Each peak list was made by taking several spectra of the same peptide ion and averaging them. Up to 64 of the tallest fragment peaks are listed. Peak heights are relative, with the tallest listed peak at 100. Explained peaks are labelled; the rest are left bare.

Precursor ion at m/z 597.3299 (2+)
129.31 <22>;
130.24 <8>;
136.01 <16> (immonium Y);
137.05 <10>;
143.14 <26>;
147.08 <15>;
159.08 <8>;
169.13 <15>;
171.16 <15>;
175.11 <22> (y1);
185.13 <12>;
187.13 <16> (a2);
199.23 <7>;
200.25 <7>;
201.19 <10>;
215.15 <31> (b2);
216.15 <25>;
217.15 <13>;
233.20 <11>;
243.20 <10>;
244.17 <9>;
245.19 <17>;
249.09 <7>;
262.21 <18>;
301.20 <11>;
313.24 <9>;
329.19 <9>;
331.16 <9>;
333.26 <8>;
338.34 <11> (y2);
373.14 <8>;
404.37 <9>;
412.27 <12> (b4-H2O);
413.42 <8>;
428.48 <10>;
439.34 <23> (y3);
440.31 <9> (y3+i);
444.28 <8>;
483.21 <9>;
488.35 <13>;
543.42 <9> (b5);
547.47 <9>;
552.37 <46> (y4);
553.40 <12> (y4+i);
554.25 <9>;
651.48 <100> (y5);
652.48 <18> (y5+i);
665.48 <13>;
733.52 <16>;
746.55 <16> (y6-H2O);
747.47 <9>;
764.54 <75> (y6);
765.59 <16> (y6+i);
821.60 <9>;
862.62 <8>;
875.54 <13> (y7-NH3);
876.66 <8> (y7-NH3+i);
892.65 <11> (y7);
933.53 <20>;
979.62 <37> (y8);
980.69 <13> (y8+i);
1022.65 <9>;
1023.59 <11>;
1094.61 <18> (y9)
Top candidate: VDSQIVLTYR, probability 99%
Chemical formula: C53H88N14O17
Intensity explained: 52%

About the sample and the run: This sample is of Zea mays origin. Spectra were acquired by HCD fragmentation. The fragment scans are low resolution (about ±0.5 m/z).